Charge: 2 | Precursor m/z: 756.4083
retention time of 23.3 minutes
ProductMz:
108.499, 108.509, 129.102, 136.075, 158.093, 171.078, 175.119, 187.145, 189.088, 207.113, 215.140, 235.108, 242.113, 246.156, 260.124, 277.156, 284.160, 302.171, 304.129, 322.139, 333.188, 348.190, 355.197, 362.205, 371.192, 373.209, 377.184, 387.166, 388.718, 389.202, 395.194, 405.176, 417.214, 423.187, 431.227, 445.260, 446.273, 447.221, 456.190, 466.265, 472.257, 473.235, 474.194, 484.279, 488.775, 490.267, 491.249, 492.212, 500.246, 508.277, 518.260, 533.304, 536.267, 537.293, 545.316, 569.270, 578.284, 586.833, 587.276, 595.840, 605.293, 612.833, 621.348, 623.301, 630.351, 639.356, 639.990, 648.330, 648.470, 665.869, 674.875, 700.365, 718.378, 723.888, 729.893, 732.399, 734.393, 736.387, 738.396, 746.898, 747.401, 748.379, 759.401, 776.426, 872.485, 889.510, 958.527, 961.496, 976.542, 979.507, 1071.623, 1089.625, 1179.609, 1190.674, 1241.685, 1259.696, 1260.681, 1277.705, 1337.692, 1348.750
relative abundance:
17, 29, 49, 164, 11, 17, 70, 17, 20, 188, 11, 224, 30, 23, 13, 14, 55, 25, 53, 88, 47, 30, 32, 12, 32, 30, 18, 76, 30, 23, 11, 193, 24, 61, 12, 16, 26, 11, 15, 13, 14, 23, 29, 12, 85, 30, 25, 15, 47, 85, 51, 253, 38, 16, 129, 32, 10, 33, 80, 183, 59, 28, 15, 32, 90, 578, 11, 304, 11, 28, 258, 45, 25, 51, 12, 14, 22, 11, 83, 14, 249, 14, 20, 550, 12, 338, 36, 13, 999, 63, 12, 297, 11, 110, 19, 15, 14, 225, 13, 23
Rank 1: YASTLSIKDSLSAR
Conf.: 0.99
Mods: none; Calculated monoisotopic mass: 1510.7991 Da; Precursor mass error: +1.9 ppm; Cleavages seen: 13 of 13; Order not shown by the fragments: none
Fragment ions:
* 136.075 = Y immonium
* 158.093 = y1-NH3
* 171.078 = int ST-H2O
* 175.119 = y1
* 187.145 = int TL-CO
* 189.088 = int ST
* 207.113 = a2
* 215.140 = int TL
* 235.108 = b2
* 242.113 = int AST-H2O
* 246.156 = y2
* 260.124 = int AST
* 284.160 = int STL-H2O
* 302.171 = int STL
* 304.129 = b3-H2O
* 322.139 = b3
* 333.188 = y3
* 373.209 = int ASTL
* 388.718 = y7²⁺
* 389.202 = int STLS
* 395.194 = a4
* 405.176 = b4-H2O
* 423.187 = b4
* 445.260 = y8²⁺
* 446.273 = y4
* 488.775 = y9²⁺
* 508.277 = a5
* 518.260 = b5-H2O
* 533.304 = y5
* 536.267 = b5
* 545.316 = y10²⁺
* 586.833 = y11-H2O²⁺
* 595.840 = y11²⁺
* 605.293 = b6-H2O
* 623.301 = b6
* 630.351 = y12-H2O²⁺
* 639.356 = y12²⁺
* 648.330 = y6
* 665.869 = y13-H2O²⁺
* 674.875 = y13²⁺
* 718.378 = b7-H2O
* 736.387 = b7
* 747.401 = p-H2O²⁺
* 759.401 = y7-NH3
* 776.426 = y7
* 872.485 = y8-NH3
* 889.510 = y8
* 958.527 = y9-H2O
* 961.496 = b9-H2O
* 976.542 = y9
* 979.507 = b9
* 1071.623 = y10-H2O
* 1089.625 = y10
* 1190.674 = y11
* 1259.696 = y12-H2O
* 1260.681 = y12-NH3
* 1277.705 = y12
* 1337.692 = b13
* 1348.750 = y13

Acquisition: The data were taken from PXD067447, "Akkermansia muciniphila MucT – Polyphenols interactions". Sample source (organism): Akkermansia muciniphila ATCC BAA-835. Experimental condition: strain: MucT (ATCC BAA-835); material: cells; medium: basal medium; treatment: vehicle control; time: 12 h. Protease for the digest: trypsin. The instrument in this experiment was Orbitrap Exploris 480; ions were fragmented by HCD.